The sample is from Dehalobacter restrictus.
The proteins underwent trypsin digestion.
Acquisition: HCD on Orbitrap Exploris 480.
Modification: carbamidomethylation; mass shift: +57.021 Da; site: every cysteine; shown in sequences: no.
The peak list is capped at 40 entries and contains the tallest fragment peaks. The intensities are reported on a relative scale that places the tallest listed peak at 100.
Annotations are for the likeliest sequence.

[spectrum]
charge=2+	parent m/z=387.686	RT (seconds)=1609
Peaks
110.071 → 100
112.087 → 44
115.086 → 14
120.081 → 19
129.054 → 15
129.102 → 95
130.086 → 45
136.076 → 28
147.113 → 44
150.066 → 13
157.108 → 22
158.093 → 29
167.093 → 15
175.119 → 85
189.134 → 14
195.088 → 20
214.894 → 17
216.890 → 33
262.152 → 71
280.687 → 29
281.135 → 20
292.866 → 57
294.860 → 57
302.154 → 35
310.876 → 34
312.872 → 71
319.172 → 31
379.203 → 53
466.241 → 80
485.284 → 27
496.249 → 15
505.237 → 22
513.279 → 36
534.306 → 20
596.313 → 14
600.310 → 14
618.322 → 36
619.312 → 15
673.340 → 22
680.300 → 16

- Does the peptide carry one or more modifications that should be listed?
  No modification to report.

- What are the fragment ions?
  175.119 = y1, 319.172 = y3, 466.241 = y4, 302.154 = y5 2+, 157.108 = y1-H2O, 158.093 = y1-NH3, 110.071 = imm. H, 112.087 = imm. R-NH3, 120.081 = imm. F

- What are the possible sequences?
  1. GGGHFSGR	firm, 98%

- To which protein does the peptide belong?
  Chorismate synthase (aroC, A0A857DFM8), residues 122 to 129.